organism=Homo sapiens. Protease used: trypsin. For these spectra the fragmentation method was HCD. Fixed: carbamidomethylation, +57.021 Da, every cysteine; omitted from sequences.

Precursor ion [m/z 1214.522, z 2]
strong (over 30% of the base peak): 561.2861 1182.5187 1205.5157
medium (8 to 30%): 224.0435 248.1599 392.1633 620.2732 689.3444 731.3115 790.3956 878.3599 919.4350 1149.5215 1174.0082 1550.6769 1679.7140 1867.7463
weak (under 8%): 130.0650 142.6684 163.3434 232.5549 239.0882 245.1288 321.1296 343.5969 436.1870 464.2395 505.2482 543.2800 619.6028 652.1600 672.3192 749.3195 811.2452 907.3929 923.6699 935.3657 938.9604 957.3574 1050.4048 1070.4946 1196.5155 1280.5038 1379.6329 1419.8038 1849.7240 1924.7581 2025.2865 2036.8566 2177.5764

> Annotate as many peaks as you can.
245.1288 → b2
248.1599 → y2
392.1633 → b3
464.2395 → y4
505.2482 → b4
543.2800 → y5-H2O
561.2861 → y5
620.2732 → b5
672.3192 → y6-NH3
689.3444 → y6
731.3115 → b6-H2O
749.3195 → b6
790.3956 → y7
878.3599 → b7
919.4350 → y8
935.3657 → b8
1050.4048 → b9
1149.5215 → y10
1182.5187 → prec-CH4SO^2+
1205.5157 → prec-H2O^2+
1550.6769 → y14
1679.7140 → y15
1849.7240 → b16-H2O
1867.7463 → b16
2036.8566 → y18

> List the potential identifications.
PFM[Oxidation]LDEEGDTQTEETQPSETK
Estimated confidence: very strong, 99%
Lower-ranked matches: none in contention

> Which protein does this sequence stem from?
Eukaryotic translation initiation factor 2 subunit 2 (EIF2S2, P20042), residues 22 to 42.

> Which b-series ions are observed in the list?
b2, b3, b4, b5, b6, b7, b8, b9 and b16.

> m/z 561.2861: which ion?
That's y5 at m/z 561.2861, in other words the last 5 residues (PSETK), charge 1+.